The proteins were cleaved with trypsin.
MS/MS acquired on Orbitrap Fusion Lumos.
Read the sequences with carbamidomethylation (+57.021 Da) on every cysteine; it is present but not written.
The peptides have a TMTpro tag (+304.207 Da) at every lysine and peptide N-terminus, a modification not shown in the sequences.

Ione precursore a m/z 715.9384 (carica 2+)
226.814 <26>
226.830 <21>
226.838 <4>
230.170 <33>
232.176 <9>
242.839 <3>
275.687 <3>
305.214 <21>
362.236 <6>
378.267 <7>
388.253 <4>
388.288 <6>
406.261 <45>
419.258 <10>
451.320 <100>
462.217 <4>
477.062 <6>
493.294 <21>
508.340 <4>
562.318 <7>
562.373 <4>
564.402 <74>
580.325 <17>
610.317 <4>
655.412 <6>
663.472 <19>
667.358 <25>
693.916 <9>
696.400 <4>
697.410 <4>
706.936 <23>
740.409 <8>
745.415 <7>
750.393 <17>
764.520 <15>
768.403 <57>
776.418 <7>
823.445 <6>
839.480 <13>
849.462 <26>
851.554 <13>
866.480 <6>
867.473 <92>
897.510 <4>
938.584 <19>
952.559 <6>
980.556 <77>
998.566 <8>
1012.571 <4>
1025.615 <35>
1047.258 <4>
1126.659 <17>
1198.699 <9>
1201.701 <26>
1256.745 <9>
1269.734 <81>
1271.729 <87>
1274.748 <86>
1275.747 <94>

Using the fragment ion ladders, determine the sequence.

The precursor at m/z 715.9384, charge 2+, has a neutral mass of 1429.862 Da.

y ladder, starting at 19.018 for water plus a proton, read from the C-terminus:
y1 451.320: +432.302 = K(+304.21)
y2 564.402: +113.082 = L/I
y3 663.472: +99.070 = V
y4 764.520: +101.048 = T
y5 851.554: +87.034 = S
y6 938.584: +87.030 = S
y7 1025.615: +87.031 = S
From the last y ion to the whole peptide (MH+): 405.25 = T with the terminal +304.21

Stepping through the b ions from the N-terminus, beginning from a proton (1.007):
b1 406.261: +405.254 = T with the terminal +304.21
b2 493.294: +87.033 = S
b3 580.325: +87.031 = S
b4 667.358: +87.033 = S
b5 768.403: +101.045 = T
b6 867.473: +99.070 = V
b7 980.556: +113.083 = L/I
From the last b ion to the whole peptide (MH+, less water): 432.30 = K(+304.21)

The match is the peptide TSSSTVIK. Its calculated mass is 1429.864 Da. These steps cannot tell L from I.

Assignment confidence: secure
Interpreted peaks: 451.32: y1 | 564.40: y2 | 663.47: y3 | 764.52: y4 | 851.55: y5 | 938.58: y6 | 1025.62: y7 | 406.26: b1 | 493.29: b2 | 580.33: b3 | 667.36: b4 | 768.40: b5 | 867.47: b6 | 980.56: b7 | 562.32: b3-H2O | 750.39: b5-H2O | 849.46: b6-H2O | 378.27: a1 | 740.41: a5 | 839.48: a6 | 952.56: a7 | 706.94: p-H2O²⁺ | 305.21: whole tag